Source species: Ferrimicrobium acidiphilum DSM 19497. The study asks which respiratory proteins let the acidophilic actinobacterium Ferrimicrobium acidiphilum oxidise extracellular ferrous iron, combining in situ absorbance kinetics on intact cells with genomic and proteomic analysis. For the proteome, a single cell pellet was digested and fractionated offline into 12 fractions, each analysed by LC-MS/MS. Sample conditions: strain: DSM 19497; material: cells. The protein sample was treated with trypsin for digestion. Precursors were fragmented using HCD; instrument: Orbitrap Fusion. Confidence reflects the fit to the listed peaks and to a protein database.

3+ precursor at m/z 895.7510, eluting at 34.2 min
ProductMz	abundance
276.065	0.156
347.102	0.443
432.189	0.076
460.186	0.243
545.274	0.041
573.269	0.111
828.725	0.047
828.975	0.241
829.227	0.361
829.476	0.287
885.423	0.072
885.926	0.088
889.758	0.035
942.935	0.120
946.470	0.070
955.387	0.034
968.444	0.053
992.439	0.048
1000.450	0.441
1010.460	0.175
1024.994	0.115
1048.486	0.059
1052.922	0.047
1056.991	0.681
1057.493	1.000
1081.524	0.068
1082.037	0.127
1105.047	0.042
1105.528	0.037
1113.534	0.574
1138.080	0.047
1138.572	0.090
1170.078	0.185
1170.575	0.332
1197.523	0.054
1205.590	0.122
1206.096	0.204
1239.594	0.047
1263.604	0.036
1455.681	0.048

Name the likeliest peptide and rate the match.
- C(cam)DALLLDDNSISETKPYM(ox)EIGER (near certain, 99%)

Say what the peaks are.
- b2, 276.065
- b3, 347.102
- a4, 432.189
- b4, 460.186
- a5, 545.274
- b5, 573.269
- y15++, 885.423
- y15++ M+1, 885.926
- y16++, 942.935
- y17-CH4SO++, 968.444
- y17++, 1000.450
- y8, 1010.460
- y18-CH4SO++, 1024.994
- y18-NH3++, 1048.486
- y18++, 1056.991
- y18++ M+1, 1057.493
- y19++, 1113.534
- y20-CH4SO++, 1138.080
- y20-CH4SO++ M+1, 1138.572
- y20++, 1170.078
- y20++ M+1, 1170.575
- y21++, 1205.590
- y21++ M+1, 1206.096
- y10, 1239.594
- y12, 1455.681

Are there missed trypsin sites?
No.